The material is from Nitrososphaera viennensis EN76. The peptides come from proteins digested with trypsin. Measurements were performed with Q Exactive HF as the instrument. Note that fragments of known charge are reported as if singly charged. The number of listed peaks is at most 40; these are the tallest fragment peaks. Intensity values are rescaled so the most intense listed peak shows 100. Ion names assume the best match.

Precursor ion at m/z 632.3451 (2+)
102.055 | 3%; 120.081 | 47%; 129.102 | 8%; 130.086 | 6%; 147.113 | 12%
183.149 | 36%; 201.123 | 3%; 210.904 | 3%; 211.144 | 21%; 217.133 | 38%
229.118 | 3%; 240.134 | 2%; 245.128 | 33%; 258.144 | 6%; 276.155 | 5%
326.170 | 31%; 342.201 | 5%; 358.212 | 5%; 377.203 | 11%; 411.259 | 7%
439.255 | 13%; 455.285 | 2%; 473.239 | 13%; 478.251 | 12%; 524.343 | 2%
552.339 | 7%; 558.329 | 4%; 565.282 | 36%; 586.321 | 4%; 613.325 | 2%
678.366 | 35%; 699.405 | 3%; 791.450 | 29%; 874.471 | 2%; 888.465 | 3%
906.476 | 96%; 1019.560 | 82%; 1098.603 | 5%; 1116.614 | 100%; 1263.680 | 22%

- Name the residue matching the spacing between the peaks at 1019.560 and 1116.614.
  Peak-to-peak difference 97.054; matches proline (P), residue mass 97.053.

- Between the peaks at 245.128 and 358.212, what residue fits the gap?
  The gap comes to 113.084. The residue that fits is leucine or isoleucine (L/I), residue mass 113.084.

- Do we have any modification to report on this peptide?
  No, none to report.

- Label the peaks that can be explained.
  y10 at 1116.614, y8 at 906.476, y9 at 1019.560, immonium F at 120.081, a2 at 217.133, PL-CO internal at 183.149, y5 at 565.282, y6 at 678.366, b2 at 245.128, PLD internal at 326.170, y7 at 791.450, p at 1263.680, PL internal at 211.144, PLDL internal at 439.255, b4 at 473.239, y1 at 147.113, y4 at 478.251, y3 at 377.203, y1-H2O at 129.102, PLDLL internal at 552.339, y2-H2O at 258.144, y1-NH3 at 130.086, b3 at 358.212, y2 at 276.155, LDL internal at 342.201, y10-H2O at 1098.603, a5 at 558.329, b5 at 586.321, LD internal at 229.118, y8-H2O at 888.465, immonium E at 102.055, b6 at 699.405, LS internal at 201.123, LDLL internal at 455.285

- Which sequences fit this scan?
  FPLDLLSTTEK (0.99)

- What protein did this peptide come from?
  Uncharacterized protein (NVIE_014240, A0A060HGA7), residues 311 to 321.